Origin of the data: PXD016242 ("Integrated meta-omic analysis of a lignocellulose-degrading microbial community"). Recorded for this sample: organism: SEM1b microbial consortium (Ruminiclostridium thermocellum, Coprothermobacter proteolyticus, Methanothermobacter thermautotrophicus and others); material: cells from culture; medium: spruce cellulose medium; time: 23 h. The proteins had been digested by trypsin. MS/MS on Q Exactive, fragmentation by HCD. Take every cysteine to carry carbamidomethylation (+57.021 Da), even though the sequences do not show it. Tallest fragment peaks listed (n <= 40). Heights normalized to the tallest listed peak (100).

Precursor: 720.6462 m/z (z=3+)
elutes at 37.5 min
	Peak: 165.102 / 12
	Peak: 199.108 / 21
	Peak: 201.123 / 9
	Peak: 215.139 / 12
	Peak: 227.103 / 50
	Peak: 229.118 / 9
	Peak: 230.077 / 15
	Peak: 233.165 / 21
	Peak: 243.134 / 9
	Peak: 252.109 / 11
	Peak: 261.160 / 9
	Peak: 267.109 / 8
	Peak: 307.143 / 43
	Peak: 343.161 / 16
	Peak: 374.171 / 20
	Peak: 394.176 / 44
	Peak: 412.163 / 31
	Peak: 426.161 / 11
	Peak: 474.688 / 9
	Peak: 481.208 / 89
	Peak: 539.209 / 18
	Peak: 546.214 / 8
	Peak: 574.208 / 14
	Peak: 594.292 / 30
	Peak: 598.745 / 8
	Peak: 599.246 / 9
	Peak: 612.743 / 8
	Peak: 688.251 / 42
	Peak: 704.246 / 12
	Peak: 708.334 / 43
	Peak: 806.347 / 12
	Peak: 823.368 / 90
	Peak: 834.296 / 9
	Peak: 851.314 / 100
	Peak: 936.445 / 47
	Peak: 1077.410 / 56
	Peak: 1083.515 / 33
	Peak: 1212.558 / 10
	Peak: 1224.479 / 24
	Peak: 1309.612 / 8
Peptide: FCEHNYPEFLDNLSSCK [confident, 99%]
PTMs: only the fixed ones
Formula: C94H134N24O31S2
Calculated mass: 2158.9088 Da
Intensity explained: 90%
Bonds covered: 12 of 16
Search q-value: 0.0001
Source protein: Hydrogenase, Fe-only (Cthe_0342, A3DCA1)
Protein positions: 307-323
Species: Acetivibrio thermocellus
Measured neutral mass: 2158.917 Da
Residues the ladder does not order: F1-H4, C16-K17
Ion assignments: 199.108 PE-CO internal | 201.123 LS internal | 227.103 PE internal | 229.118 LD internal | 230.077 DN internal | 233.165 FL-CO internal | 252.109 HN internal | 261.160 FL internal | 267.109 EH internal | 307.143 y2 | 343.161 LDN internal | 374.171 PEF internal | 394.176 y3 | 426.161 b6 2+ | 474.688 b7 2+ | 481.208 y4 | 539.209 b8 2+ | 546.214 a4 | 574.208 b4 | 594.292 y5 | 612.743 b9 2+ | 688.251 b5 | 708.334 y6 | 823.368 y7 | 834.296 b6-NH3 | 851.314 b6 | 936.445 y8 | 1077.410 b8 | 1083.515 y9 | 1212.558 y10 | 1224.479 b9 | 1309.612 y11